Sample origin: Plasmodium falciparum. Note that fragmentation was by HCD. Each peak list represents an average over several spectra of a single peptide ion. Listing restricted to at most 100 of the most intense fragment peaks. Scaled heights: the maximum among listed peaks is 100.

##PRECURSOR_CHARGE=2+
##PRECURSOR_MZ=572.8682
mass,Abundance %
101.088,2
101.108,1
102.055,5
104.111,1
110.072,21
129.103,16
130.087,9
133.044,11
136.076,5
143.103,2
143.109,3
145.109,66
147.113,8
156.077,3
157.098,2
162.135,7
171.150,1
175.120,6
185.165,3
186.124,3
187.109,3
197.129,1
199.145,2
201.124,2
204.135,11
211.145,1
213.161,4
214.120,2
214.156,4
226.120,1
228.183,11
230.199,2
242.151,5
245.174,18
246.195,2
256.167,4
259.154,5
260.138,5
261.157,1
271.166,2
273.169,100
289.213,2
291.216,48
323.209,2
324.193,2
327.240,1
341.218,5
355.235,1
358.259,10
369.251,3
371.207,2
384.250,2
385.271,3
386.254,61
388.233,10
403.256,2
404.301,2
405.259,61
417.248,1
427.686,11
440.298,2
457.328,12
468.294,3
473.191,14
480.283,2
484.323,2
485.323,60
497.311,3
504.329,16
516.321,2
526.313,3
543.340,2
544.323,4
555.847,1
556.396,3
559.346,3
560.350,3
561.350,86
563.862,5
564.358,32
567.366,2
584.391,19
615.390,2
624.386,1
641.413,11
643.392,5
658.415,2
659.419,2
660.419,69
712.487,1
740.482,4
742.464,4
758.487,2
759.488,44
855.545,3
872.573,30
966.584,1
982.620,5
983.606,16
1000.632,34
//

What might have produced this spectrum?
* [+144.1021]-QIVVGVNK[+144.1021]: 99%

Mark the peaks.
129.103 = internal VG-CO; 145.109 = whole tag; 157.098 = internal VG; 171.150 = internal VV-CO; 185.165 = internal IV-CO; 186.124 = internal VN-CO; 199.145 = internal VV; 213.161 = internal IV; 214.120 = internal VN; 245.174 = a1; 256.167 = internal VVG; 273.169 = b1; 291.216 = y1; 355.235 = internal VVGV; 358.259 = a2; 369.251 = internal IVVG; 386.254 = b2; 388.233 = y2-NH3; 405.259 = y2; 457.328 = a3; 468.294 = b3-NH3; 485.323 = b3; 504.329 = y3; 543.340 = y4-H2O; 544.323 = y4-NH3; 556.396 = a4; 561.350 = y4; 563.862 = precursor-H2O^2+; 564.358 = precursor-NH3^2+; 567.366 = b4-NH3; 584.391 = b4; 624.386 = b5-NH3; 641.413 = b5; 643.392 = y5-NH3; 660.419 = y5; 712.487 = a6; 740.482 = b6; 742.464 = y6-NH3; 759.488 = y6; 855.545 = y7-NH3; 872.573 = y7

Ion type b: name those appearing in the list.
b1, b2, b3, b4, b5 and b6.